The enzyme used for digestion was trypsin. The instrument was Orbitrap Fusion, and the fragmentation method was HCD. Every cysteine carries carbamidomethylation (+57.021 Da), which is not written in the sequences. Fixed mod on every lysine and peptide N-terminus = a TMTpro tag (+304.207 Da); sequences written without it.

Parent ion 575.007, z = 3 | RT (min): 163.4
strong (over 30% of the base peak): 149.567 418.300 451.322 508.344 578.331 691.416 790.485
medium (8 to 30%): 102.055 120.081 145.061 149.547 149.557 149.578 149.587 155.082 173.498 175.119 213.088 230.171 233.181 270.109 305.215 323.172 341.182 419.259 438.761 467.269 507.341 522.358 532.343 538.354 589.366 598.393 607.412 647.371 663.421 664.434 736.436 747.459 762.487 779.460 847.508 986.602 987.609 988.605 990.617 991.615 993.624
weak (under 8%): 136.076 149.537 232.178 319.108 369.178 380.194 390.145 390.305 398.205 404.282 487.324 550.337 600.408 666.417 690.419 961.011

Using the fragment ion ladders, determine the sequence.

A neutral mass of 1721.999 Da follows from the precursor at m/z 575.007 with charge 3+.

Starting from water plus a proton (19.018), the y series reads from the C-terminus:
y1 451.322: +432.304 = K(+304.21)
y2 508.344: +57.022 = G
y3 607.412: +99.068 = V
y4 664.434: +57.022 = G
y5 779.460: +115.026 = maybe D
MH+ minus the last y ion: 943.55 = a gap that this step does not resolve

The b ladder begins at 1.007 (a proton) and is read from the N-terminus:
b1 418.300: +417.293 = L/I with the terminal +304.21
b2 578.331: +160.031 = C(+57.02)
b3 691.416: +113.085 = L/I
b4 790.485: +99.069 = V
b5 847.508: +57.023 = G

Joining the ladders at b 847.508 and y 779.460: 97.05 = P

Reading, N- to C-terminus: LCLVGP{115.026}GVGK (unresolved stretches are given as masses). Read L as L or I.

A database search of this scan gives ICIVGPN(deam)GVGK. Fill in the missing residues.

115.026: N(deam), 115.027 by calculation
Its calculated mass is 1722.000 Da, and the precursor gives 1721.999.

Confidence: almost certain, 99%
Fragment assignments:
* 155.082 = internal GP
* 213.088 = internal PN(deam)
* 270.109 = internal GPN(deam)
* 305.215 = whole tag
* 369.178 = internal VGPN(deam)
* 390.305 = a1
* 418.300 = b1
* 438.761 = y6 2+
* 451.322 = y1
* 467.269 = y7 2+
* 508.344 = y2
* 550.337 = a2
* 578.331 = b2
* 607.412 = y3
* 663.421 = a3
* 664.434 = y4
* 691.416 = b3
* 762.487 = a4
* 779.460 = y5
* 790.485 = b4
* 847.508 = b5